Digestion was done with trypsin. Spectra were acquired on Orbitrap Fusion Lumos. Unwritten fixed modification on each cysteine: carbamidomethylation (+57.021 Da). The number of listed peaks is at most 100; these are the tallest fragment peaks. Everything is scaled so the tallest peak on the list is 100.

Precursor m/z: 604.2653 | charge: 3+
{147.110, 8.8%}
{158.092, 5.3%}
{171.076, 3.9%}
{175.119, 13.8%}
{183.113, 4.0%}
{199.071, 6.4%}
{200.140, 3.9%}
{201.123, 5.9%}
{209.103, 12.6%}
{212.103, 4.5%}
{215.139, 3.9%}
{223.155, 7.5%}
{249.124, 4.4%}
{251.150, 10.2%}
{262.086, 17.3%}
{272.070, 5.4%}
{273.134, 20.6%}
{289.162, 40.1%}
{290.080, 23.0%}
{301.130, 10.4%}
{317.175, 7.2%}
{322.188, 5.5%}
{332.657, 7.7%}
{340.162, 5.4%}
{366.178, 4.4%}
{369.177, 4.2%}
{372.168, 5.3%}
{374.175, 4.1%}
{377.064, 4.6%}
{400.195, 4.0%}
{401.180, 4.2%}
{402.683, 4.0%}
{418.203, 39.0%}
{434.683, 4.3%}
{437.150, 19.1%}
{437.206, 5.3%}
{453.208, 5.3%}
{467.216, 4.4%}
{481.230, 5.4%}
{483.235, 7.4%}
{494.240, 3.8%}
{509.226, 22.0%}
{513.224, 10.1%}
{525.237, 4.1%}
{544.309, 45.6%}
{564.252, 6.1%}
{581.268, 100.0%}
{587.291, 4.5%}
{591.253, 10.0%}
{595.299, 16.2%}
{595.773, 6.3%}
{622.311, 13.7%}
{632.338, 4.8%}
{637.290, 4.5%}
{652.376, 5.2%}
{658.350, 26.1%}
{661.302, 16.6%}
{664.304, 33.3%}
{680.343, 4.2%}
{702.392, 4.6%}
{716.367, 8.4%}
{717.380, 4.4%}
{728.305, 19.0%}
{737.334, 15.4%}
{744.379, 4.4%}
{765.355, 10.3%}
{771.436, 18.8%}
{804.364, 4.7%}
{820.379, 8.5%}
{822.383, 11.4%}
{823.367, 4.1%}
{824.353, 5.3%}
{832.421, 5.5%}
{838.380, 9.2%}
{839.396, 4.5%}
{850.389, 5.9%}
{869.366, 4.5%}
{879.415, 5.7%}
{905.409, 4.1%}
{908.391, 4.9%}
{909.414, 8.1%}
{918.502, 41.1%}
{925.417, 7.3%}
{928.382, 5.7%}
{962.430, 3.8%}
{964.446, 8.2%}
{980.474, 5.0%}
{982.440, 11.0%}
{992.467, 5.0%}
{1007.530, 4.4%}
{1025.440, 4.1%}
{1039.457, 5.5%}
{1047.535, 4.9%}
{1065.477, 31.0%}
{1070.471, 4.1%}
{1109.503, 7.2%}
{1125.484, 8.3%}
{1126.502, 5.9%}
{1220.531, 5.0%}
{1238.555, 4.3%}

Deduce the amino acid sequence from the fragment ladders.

Charge 3+ and m/z 604.2653 put the neutral mass of the precursor at 1809.774 Da.

y fragments, read from the C-terminus, starting with one water and one proton (19.018):
y1 175.119: +156.101 = R
y ion 289.162: +114.043 = perhaps N, or G + G
y ion 418.203: +129.041 = E
y ion 581.268: +163.065 = Y
y ion 728.305: +147.037 = M(+15.99)
Difference between MH+ and the last y ion: 1082.48 = an unread stretch

Starting from a proton (1.007), the b series reads from the N-terminus:
b2 301.130: +300.123 = maybe H + Y, or N + W; order not shown
b3 372.168: +71.038 = A
b4 509.226: +137.058 = H
b5 622.311: +113.085 = L/I
b6 737.334: +115.023 = D
b7 838.380: +101.046 = T
b8 925.417: +87.037 = S
b9 982.440: +57.023 = G

From b 982.440, y 728.305 and the neutral mass: 101.04 = T

These singly charged ions give only part of the sequence: {300.123}AHLDTSGTM[Oxidation]YE{114.043}R. L stands for leucine or isoleucine, which have the same mass.

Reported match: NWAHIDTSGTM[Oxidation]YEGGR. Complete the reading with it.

- NW: calculated 300.122, observed 300.123
- GG: calculated 114.043, observed 114.043
The whole peptide comes to 1809.774 Da, against 1809.774 measured.

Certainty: 99%
Fragment matches: 175.119: y1, 289.162: y3, 418.203: y4, 581.268: y5, 728.305: y6, 301.130: b2, 372.168: b3, 509.226: b4, 622.311: b5, 737.334: b6, 369.177: b6 2+, 838.380: b7, 925.417: b8, 982.440: b9, 158.092: y1-NH3, 400.195: y4-H2O, 401.180: y4-NH3, 664.304: y6-CH4SO, 765.355: y7-CH4SO, 434.683: y8-H2O 2+, 1125.484: y11-CH4SO, 820.379: b7-H2O, 908.391: b8-NH3, 1065.477: b10-H2O, 273.134: a2, 481.230: a4, 322.188: AHI internal, 366.178: HID internal
Further peaks fit a co-eluting peptide: CEFLNPGGSVK (2+, m/z 604.29): 290.080: b2, 437.150: b3, 544.309: y6, 658.350: y7, 771.436: y8, 918.502: y9